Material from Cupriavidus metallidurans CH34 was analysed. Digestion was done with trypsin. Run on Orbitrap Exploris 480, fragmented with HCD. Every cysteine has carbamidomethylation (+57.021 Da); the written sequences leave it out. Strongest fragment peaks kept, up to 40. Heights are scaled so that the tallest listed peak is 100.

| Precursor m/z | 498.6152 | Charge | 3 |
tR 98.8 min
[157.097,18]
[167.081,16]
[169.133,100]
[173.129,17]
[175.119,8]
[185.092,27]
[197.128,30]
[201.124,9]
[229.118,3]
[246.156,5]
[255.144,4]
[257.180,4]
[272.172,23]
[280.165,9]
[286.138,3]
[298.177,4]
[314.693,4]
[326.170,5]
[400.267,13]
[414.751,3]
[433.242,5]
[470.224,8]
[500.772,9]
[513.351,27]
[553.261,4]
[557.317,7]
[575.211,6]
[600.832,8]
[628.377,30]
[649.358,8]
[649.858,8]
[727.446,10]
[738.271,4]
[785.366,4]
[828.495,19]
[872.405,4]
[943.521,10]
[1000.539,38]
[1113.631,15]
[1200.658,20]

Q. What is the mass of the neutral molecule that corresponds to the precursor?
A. The neutral mass is 1492.824 Da, from (m/z − 1.00728) × 3.

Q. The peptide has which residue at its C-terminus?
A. That is arginine (R).

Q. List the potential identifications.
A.
#1 PVPSLGDTVDIKPR, 0.99

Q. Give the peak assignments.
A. 157.097 internal-PS-CO | 167.081 internal-PS-H2O | 169.133 a2 | 173.129 internal-SL-CO | 175.119 y1 | 185.092 internal-PS | 197.128 b2 | 201.124 internal-SL | 229.118 internal-DI | 255.144 y2-NH3 | 257.180 y4^2+ | 272.172 y2 | 280.165 internal-PSL-H2O | 286.138 internal-LGD | 298.177 internal-PSL | 314.693 y5^2+ | 400.267 y3 | 414.751 y7^2+ | 433.242 y12^3+ | 470.224 internal-PSLGD | 500.772 y9^2+ | 513.351 y4 | 557.317 y10^2+ | 600.832 y11^2+ | 628.377 y5 | 649.358 y12^2+ | 649.858 y12^2+ iso1 | 727.446 y6 | 828.495 y7 | 943.521 y8 | 1000.539 y9 | 1113.631 y10 | 1200.658 y11